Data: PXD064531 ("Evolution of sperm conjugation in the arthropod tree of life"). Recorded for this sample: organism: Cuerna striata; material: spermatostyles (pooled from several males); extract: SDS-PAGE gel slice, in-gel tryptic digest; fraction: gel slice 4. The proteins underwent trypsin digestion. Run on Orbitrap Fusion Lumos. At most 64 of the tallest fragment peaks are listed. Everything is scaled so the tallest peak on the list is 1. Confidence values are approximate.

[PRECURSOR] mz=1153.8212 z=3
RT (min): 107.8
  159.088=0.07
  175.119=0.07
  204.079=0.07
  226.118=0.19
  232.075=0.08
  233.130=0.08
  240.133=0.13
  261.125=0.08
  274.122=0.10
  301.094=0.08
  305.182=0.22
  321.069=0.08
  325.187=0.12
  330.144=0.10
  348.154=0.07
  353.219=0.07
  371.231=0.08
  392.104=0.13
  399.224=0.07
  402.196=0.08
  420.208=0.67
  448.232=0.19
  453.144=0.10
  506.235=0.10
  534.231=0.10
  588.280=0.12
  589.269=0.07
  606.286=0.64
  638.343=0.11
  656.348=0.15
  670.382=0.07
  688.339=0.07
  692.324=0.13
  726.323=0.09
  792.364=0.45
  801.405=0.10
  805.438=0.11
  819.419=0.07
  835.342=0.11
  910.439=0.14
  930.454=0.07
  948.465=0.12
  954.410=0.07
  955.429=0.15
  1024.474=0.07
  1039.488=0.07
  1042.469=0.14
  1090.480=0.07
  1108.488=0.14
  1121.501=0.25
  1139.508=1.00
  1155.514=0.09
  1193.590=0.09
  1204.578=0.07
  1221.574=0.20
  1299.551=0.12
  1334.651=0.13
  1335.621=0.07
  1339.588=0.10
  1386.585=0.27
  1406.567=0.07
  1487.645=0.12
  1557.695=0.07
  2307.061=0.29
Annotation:
y(3) +GTK 305.182
y(4) +N(+0.98) 420.208
y(5) +W 606.286
y(6) +W 792.364
y(7) +Y 955.429
y(8) +S 1042.469
y(9) +P 1139.508
y(10) +C(+57.02) 1299.551
y(11) +S 1386.585
y(12) +T 1487.645
b(3) +EKL 371.231
b(7) 819.419
b(8) +E 948.465
b(9) +C(+57.02) 1108.488
b(10) +I 1221.574
b(11) +L 1334.651
y(4)-H2O 402.196
y(5)-H2O 588.280
y(5)-NH3 589.269
y(9)-H2O 1121.501
b(2)-H2O 240.133
b(3)-H2O 353.219
b(6)-H2O 638.343
b(7)-H2O 801.405
b(8)-H2O 930.454
b(9)-H2O 1090.480
b(10)-NH3 1204.578
a(10) 1193.590
internal-C(+57.02)A-CO 204.079
internal-C(+57.02)A 232.075
internal-C(+57.02)I 274.122
internal-C(+57.02)C(+57.02) 321.069
internal-PSY-H2O 330.144
internal-PSY 348.154
internal-C(+57.02)AC(+57.02) 392.104
internal-LDGL 399.224
internal-YEC(+57.02) 453.144
internal-PSYW 534.231
internal-PSYWWN(+0.98) 835.342
Top candidate: EKLDGLYEC(+57.02)ILC(+57.02)AC(+57.02)C(+57.02)STSC(+57.02)PSYWWN(+0.98)GTK
Estimated confidence: very strong
Mods: carbamidomethylation on C9, carbamidomethylation on C12, carbamidomethylation on C14, carbamidomethylation on C15, carbamidomethylation on C19 and deamidation on N25 | Molecular formula: C148H219N37O49S5 | Mass error: +0.9 ppm | Share of listed intensity explained: 72% | Cleavages seen: 16 of 27 | Neutral mass: 3458.442 Da | Stretches of unproven order: E1-L3, D4-Y7, C12-S16, G26-K28